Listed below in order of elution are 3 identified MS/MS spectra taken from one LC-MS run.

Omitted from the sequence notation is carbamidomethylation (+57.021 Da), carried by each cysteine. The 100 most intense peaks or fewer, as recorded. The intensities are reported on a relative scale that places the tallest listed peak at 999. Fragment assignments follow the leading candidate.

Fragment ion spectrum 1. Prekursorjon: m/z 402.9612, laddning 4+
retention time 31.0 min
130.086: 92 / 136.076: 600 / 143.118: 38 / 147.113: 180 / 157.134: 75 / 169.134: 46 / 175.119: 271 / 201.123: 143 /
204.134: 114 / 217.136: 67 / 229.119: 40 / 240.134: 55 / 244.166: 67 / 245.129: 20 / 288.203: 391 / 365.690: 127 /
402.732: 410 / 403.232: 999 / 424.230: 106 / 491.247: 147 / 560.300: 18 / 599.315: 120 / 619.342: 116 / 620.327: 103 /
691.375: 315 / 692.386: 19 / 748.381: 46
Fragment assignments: 147.113 = y1 | 204.134 = y2 | 491.247 = y5 | 619.342 = y6 | 748.381 = y7 | 424.230 = y8²⁺ | 599.315 = b5 | 130.086 = y1-NH3 | 365.690 = y7-H2O²⁺ | 240.134 = b2-NH3 | 201.123 = int. VE-CO | 229.119 = int. VE | 136.076 = imm(Y)
Rank 1: KQINDYVEKGTQ[+0.9840]GK (strong, 95%)

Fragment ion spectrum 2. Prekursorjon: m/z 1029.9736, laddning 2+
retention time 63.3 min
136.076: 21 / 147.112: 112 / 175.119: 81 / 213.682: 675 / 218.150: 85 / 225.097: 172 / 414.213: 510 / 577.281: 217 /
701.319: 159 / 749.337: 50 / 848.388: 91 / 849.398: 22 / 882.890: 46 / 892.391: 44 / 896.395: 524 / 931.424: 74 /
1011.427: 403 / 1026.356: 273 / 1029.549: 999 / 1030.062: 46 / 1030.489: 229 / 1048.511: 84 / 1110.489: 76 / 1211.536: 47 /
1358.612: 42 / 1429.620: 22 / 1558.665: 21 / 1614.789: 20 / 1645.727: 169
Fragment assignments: 147.112 = y1 | 218.150 = y2 | 577.281 = y5 | 749.337 = y7 | 896.395 = y8 | 1011.427 = y9 | 1110.489 = y10 | 1211.536 = y11 | 1358.612 = y12 | 1429.620 = y13 | 1558.665 = y14 | 1645.727 = y15 | 414.213 = b3 | 701.319 = b6 | 848.388 = b7 | 1048.511 = b9 | 882.890 = y16-H2O²⁺ | 931.424 = b8-H2O | 225.097 = int. HS | 136.076 = imm(Y) | 849.398 = b7 13C
Rank 1: LYHSEAFTVN[+0.9840]FGDTEEAK (very strong, 99%)

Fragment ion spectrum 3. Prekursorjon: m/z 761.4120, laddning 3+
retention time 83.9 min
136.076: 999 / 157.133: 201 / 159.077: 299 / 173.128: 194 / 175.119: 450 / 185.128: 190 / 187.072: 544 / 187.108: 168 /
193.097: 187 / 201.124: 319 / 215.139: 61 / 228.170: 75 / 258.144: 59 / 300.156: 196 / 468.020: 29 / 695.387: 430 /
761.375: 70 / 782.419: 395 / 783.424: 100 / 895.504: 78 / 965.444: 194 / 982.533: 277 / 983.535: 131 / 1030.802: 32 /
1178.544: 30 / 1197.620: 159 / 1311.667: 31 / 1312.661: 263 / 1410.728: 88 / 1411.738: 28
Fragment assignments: 175.119 = y1 | 695.387 = y5 | 782.419 = y6 | 895.504 = y7 | 982.533 = y8 | 1197.620 = y10 | 1311.667 = y11 | 1410.728 = y12 | 187.072 = b2 | 300.156 = b3 | 159.077 = a2 | 157.133 = int. AL-CO | 173.128 = int. LS-CO | 185.128 = int. AL | 187.108 = int. SV | 201.124 = int. LS | 228.170 = int. VK | 258.144 = int. ASV | 136.076 = imm(Y) | 783.424 = y6 13C | 983.535 = y8 13C | 1312.661 = y11 13C | 1411.738 = y12 13C
Rank 1: DALSASVVKVNSQSLSPYLFR selected as M+1 (very strong, 98%)

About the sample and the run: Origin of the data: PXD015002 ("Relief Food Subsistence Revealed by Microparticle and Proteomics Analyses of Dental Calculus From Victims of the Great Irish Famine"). The sample was obtained from Homo sapiens. Proteomic and microparticle analysis of archaeological dental calculus from famine victims buried at a nineteenth-century workhouse, aimed at reconstructing diet variability. Dietary proteins (e.g. milk, egg) were identified in calculus from individual skeletons, with extraction and injection blanks run to monitor contamination. Decalcified dental calculus extracted in an ancient protein clean lab, digested by modified FASP with trypsin; LC-MS/MS on Q Exactive HF coupled to ACQUITY UPLC M-Class. The sample: material: dental calculus (archaeological). enzyme=trypsin.